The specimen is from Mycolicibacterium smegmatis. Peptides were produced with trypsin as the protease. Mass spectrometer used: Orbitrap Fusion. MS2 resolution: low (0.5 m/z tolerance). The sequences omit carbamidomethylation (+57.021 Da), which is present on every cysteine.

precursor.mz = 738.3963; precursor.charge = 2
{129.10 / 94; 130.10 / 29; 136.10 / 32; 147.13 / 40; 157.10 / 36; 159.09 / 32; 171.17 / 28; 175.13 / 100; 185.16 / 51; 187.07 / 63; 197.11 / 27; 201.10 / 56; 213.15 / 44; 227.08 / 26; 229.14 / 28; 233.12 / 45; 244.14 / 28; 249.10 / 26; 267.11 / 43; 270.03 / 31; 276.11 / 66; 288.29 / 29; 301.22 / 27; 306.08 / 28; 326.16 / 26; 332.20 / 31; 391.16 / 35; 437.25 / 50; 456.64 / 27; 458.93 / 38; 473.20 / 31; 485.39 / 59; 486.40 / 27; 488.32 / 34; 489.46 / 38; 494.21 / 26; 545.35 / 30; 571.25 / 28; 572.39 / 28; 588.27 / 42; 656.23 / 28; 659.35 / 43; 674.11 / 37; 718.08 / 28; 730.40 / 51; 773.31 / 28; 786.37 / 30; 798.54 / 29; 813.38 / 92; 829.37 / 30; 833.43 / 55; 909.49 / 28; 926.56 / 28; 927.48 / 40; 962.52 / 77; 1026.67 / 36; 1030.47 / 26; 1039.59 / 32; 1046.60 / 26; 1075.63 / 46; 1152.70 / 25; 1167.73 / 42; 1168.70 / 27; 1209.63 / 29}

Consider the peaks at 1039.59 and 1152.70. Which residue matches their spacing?
The gap is 113.11, which matches leucine or isoleucine (L/I), residue mass 113.08.

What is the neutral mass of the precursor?
Subtract 1.00728 from the m/z and multiply the result by 2: 1474.778 Da.

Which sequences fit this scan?
EHGLLLPVEPDTR
How sure: near certain

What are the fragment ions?
175.13 → y1
276.11 → y2
391.16 → y3
488.32 → y4
813.38 → y7
926.56 → y8
1039.59 → y9
1152.70 → y10
1209.63 → y11
674.11 → y12^2+
267.11 → b2
437.25 → b4
332.20 → b6^2+
157.10 → y1-H2O
909.49 → y8-NH3
249.10 → b2-H2O
306.08 → b3-H2O

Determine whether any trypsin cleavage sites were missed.
None present.

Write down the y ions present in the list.
y1, y2, y3, y4, y7, y8, y9, y10, y11 and y12.

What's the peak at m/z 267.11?
The peak at m/z 267.11 comes from b2, that is, the first 2 residues (EH), charge 1+.